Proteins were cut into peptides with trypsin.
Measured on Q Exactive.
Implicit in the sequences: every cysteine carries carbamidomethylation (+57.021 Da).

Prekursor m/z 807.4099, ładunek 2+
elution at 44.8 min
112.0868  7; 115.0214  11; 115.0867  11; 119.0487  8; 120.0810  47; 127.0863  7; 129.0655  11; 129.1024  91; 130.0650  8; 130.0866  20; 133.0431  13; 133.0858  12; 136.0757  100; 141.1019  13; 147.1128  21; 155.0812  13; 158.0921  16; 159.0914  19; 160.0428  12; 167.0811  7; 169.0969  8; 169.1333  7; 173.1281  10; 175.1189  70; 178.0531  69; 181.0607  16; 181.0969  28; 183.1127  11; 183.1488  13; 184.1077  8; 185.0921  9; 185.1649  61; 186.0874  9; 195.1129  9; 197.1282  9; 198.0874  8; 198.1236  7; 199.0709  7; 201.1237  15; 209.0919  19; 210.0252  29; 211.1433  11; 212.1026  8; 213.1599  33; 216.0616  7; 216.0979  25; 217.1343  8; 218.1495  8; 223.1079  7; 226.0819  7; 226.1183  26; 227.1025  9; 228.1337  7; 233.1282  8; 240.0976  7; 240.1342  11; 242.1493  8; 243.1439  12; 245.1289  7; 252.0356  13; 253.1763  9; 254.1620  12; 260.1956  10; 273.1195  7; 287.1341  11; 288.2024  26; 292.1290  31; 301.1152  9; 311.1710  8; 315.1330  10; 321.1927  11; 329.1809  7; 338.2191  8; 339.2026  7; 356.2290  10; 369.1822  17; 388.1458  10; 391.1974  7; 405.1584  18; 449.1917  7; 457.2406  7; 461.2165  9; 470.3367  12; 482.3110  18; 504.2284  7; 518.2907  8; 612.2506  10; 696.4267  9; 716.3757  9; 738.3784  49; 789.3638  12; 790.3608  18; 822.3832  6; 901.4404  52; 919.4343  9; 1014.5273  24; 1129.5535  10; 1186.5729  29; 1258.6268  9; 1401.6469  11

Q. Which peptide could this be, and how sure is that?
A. VLSQGDIYGYTELR
Posterior probability: 99%
Alternative assignments: none found

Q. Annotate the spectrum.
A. 112.0868 is immonium R-NH3; 136.0757 is immonium Y; 158.0921 is y1-NH3; 175.1189 is y1; 185.1649 is a2; 213.1599 is b2; 273.1195 is int(SQG); 288.2024 is y2; 301.1152 is int(QGD); 311.1710 is int(LSQ-H2O); 329.1809 is int(LSQ); 388.1458 is int(SQGD); 518.2907 is y4; 738.3784 is y6; 901.4404 is y7; 1014.5273 is y8; 1129.5535 is y9; 1186.5729 is y10

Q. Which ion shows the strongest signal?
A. That peak, m/z 136.0757, is immonium Y: the immonium ion of tyrosine.

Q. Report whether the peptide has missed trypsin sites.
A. None.

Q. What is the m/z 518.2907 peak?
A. At m/z 518.2907: y4, corresponding to the last 4 residues (TELR), charge 1+.

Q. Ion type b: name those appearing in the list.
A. b2.